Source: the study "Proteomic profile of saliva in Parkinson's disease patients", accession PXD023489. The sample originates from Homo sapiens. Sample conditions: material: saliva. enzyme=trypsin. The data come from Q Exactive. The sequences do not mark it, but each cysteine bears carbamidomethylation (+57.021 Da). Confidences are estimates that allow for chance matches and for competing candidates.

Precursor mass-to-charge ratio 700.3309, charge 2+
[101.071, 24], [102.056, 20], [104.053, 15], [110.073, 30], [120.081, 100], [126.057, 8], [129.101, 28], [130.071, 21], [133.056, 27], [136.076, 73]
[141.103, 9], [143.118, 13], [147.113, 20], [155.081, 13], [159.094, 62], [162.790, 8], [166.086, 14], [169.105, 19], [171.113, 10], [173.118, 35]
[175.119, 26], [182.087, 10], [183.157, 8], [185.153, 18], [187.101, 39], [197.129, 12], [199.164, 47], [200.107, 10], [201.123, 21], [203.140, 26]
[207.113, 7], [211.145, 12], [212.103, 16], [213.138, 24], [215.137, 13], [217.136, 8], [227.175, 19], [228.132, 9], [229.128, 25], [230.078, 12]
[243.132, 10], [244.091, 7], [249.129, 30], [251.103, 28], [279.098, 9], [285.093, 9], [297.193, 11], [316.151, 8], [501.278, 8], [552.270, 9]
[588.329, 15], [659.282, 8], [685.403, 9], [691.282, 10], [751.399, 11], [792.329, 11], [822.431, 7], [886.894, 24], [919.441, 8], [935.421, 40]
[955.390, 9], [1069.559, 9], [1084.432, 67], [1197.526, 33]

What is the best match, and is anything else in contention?
DYFGAHTYELLA (confident, 99%)

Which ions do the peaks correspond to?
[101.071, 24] ?, [102.056, 20] imm. E, [104.053, 15] ?, [110.073, 30] imm. H, [120.081, 100] imm. F, [126.057, 8] ?, [129.101, 28] ?, [130.071, 21] ?, [133.056, 27] ?, [136.076, 73] imm. Y
[141.103, 9] ?, [143.118, 13] ?, [147.113, 20] ?, [155.081, 13] ?, [159.094, 62] ?, [162.790, 8] ?, [166.086, 14] ?, [169.105, 19] ?, [171.113, 10] ?, [173.118, 35] ?
[175.119, 26] ?, [182.087, 10] ?, [183.157, 8] ?, [185.153, 18] ?, [187.101, 39] ?, [197.129, 12] ?, [199.164, 47] ?, [200.107, 10] ?, [201.123, 21] ?, [203.140, 26] y2
[207.113, 7] ?, [211.145, 12] ?, [212.103, 16] ?, [213.138, 24] ?, [215.137, 13] ?, [217.136, 8] ?, [227.175, 19] ?, [228.132, 9] ?, [229.128, 25] ?, [230.078, 12] ?
[243.132, 10] ?, [244.091, 7] ?, [249.129, 30] ?, [251.103, 28] a2, [279.098, 9] b2, [285.093, 9] ?, [297.193, 11] ?, [316.151, 8] ?, [501.278, 8] ?, [552.270, 9] y10-H2O²⁺
[588.329, 15] ?, [659.282, 8] ?, [685.403, 9] ?, [691.282, 10] b6, [751.399, 11] ?, [792.329, 11] b7, [822.431, 7] ?, [886.894, 24] ?, [919.441, 8] ?, [935.421, 40] ?
[955.390, 9] b8, [1069.559, 9] ?, [1084.432, 67] b9, [1197.526, 33] b10

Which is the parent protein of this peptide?
6-phosphogluconate dehydrogenase, decarboxylating (PGD, P52209), residues 448 to 459.

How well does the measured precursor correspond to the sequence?
The calculated m/z comes out at 700.3301, for an error of +1.2 ppm.

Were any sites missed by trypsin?
No missed sites.